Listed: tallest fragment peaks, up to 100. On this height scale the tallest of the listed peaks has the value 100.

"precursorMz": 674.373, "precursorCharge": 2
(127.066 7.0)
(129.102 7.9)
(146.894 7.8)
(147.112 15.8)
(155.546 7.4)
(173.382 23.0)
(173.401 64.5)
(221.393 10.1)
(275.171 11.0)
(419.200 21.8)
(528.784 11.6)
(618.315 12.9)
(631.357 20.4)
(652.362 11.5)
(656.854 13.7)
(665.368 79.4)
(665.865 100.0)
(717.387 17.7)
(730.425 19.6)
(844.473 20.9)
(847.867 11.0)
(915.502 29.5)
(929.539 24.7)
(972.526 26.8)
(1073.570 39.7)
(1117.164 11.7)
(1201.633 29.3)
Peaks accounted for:
129.102  y1-H2O
147.112  y1
275.171  y2
419.200  b3
528.784  b10-NH3++
618.315  y6
631.357  b5
665.368  prec-H2O++
665.865  prec-NH3++
717.387  y7
730.425  b6
844.473  b7
915.502  b8
929.539  y9
972.526  b9
1073.570  b10
1201.633  b11
First choice: RFDIVVNAGTQK
Assignment confidence: 0.99
Other candidates: none
PTMs: none
Chemical formula: C59H98N18O18
Explained intensity: 74%
Source protein: Bacterial membrane protein YfhO (FEAC_03120, A0A0D8FXK0)
Taxon: Ferrimicrobium acidiphilum
Stretches of unproven order: R1-D3, I4-V5

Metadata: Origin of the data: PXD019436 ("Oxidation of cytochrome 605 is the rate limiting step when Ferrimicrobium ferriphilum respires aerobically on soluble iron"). The sample under study is from Ferrimicrobium acidiphilum DSM 19497. The sample: run type: fraction series; strain: DSM 19497; material: cells; fraction: basic reverse phase fraction 11. Digestion: trypsin. The measurements used Orbitrap Fusion as the mass spectrometer and HCD for fragmentation.